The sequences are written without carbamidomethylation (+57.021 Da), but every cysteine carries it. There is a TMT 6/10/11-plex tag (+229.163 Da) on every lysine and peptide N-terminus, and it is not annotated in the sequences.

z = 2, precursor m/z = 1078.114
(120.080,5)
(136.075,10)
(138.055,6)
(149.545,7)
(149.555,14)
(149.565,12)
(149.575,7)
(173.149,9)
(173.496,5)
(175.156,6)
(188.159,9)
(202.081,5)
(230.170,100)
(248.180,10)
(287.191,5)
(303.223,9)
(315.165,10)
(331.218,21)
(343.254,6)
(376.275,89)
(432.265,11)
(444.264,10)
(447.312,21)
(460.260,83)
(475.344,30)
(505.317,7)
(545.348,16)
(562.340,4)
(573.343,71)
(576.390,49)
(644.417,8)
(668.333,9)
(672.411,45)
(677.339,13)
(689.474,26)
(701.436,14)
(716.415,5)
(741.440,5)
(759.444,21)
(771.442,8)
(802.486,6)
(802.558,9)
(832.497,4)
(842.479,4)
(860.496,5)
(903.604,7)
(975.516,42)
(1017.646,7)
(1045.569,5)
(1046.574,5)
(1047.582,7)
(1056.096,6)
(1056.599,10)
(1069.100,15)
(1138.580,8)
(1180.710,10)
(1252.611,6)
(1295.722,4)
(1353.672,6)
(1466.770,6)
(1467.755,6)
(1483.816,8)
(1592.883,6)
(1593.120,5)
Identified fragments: 376.28 y1 | 475.34 y2 | 576.39 y3 | 689.47 y4 | 802.56 y5 | 903.60 y6 | 1017.65 y7 | 1180.71 y8 | 1483.82 y11 | 331.22 b1 | 460.26 b2 | 573.34 b3 | 672.41 b4 | 759.44 b5 | 860.50 b6 | 975.52 b7 | 1138.58 b8 | 1353.67 b10 | 741.44 b5-H2O | 842.48 b6-H2O | 303.22 a1 | 432.27 a2 | 545.35 a3 | 644.42 a4 | 832.50 a6 | 1069.10 prec-H2O++ | 136.08 imm. Y | 230.17 intact tag
Suggested sequence: TEIVSTDYNTLLTVK 99%
Molecular formula: C91[13C]8H165N19[15N]2O31; Monoisotopic mass: 2154.2189 Da; Cleavages seen: 14 of 14; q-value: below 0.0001; Measured neutral mass: 2154.213 Da; Residues the ladder does not order: none

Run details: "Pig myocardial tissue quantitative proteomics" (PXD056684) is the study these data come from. The sample was taken from Sus scrofa domesticus. The sample: strain: Large White; material: myocardial tissue. Proteins were proteolysed with trypsin. Spectra were recorded on Orbitrap Fusion using HCD fragmentation.